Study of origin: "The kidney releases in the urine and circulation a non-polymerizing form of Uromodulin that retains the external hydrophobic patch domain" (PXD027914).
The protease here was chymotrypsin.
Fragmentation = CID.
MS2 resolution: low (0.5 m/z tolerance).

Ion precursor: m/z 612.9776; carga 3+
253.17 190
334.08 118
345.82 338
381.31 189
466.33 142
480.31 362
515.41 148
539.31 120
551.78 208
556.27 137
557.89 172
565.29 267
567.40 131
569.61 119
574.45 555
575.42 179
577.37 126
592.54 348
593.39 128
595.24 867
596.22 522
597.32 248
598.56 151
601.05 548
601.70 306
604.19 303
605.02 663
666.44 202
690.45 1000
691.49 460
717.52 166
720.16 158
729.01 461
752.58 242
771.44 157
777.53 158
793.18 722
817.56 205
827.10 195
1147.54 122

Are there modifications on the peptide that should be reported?
No, none to report.

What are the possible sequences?
TCEATHKTSTSPIVKSF
Estimated confidence: near certain
Other contenders: none

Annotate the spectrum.
253.17 y2; 381.31 y3; 480.31 y4; 690.45 y6; 345.82 y6++; 777.53 y7; 666.44 y12++; 752.58 y14++; 334.08 b3; 771.44 b7; 1147.54 b11; 574.45 b11++; 729.01 b14++; 793.18 b15++; 565.29 b11-H2O++; 720.16 b14-H2O++; 691.49 y6 13C

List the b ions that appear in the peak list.
b3, b7, b11, b14 and b15.

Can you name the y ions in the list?
y2, y3, y4, y6, y7, y12 and y14.

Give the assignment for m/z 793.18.
mz=793.18; ion=b15++; description=the first 15 residues (TCEATHKTSTSPIVK), charge 2+